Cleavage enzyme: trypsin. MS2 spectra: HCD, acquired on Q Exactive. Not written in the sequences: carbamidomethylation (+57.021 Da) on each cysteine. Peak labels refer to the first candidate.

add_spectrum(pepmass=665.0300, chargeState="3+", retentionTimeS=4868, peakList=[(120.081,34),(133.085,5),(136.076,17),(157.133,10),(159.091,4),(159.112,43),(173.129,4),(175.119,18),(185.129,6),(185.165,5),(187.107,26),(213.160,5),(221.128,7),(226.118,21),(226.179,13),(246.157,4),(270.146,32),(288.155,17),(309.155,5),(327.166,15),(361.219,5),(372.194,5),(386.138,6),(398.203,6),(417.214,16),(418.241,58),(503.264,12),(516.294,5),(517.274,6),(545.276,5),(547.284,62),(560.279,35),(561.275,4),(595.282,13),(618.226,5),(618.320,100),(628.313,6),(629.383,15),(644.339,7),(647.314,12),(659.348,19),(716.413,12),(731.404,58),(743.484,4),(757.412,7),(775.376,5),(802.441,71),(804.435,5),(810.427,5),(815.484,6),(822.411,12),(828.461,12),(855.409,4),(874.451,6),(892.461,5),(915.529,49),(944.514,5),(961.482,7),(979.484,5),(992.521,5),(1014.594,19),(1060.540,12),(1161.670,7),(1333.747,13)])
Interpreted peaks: 175.119 [y1 +R], 361.219 [y3 +SV], 418.241 [y4 +G], 547.284 [y5 +E], 618.320 [y6 +A], 731.404 [y7 +L], 802.441 [y8 +A], 915.529 [y9 +L], 1014.594 [y10 +V], 1161.670 [y11 +F], 1333.747 [y13 +TA], 187.107 [b2 +SV], 288.155 [b3 +T], 979.484 [b9], 944.514 [y18-H2O²⁺], 270.146 [b3-H2O], 417.214 [b4-H2O], 961.482 [b9-H2O], 1060.540 [b10-H2O], 159.112 [a2], 659.348 [prec-NH3³⁺], 157.133 [int LA-CO], 185.129 [int LA], 185.165 [int VL-CO], 213.160 [int VL], 226.118 [int PQ], 309.155 [int PQT-H2O], 327.166 [int PQT], 398.203 [int PQTA], 644.339 [int PQTAFV], 120.081 [imm F]
Interpretation: SVTFPQTAFVLALAEGSVR (secure, 99%)
Monoisotopic mass: 1992.0680 Da | Precursor mass error: +0.1 ppm | Bond coverage: 13 of 18